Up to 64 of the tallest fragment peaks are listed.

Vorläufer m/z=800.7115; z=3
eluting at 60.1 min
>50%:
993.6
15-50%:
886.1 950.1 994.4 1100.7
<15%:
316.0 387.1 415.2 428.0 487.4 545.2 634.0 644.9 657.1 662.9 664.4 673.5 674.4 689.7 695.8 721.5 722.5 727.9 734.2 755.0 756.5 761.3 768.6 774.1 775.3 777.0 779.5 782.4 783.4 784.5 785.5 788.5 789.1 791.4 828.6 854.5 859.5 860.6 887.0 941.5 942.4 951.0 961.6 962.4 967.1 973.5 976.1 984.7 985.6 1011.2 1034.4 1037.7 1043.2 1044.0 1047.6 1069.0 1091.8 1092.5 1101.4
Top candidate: AEDVSQDM[+15.9949]YGSIDLVTDKIER
Conf.: 99%
Calculated mass: 2399.1162 Da
Mass error: -1.5 ppm
Measured neutral mass: 2399.113 Da
Stretches of unproven order: A1-E2, G10-V15, T16-R21
Ion assignments:
mz,ion
316.0,b3
415.2,b4
662.9,y17³⁺
673.5,y12²⁺
755.0,y13²⁺
761.3,y6
828.6,y14²⁺
886.1,y15²⁺
950.1,y16²⁺
993.6,y17²⁺
1043.2,y18²⁺
1100.7,y19²⁺

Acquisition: Proteolytic enzyme: trypsin. Instrument used: LTQ Orbitrap Velos. Fragmentation used: CID. Fragment m/z values are accurate only to about 0.5.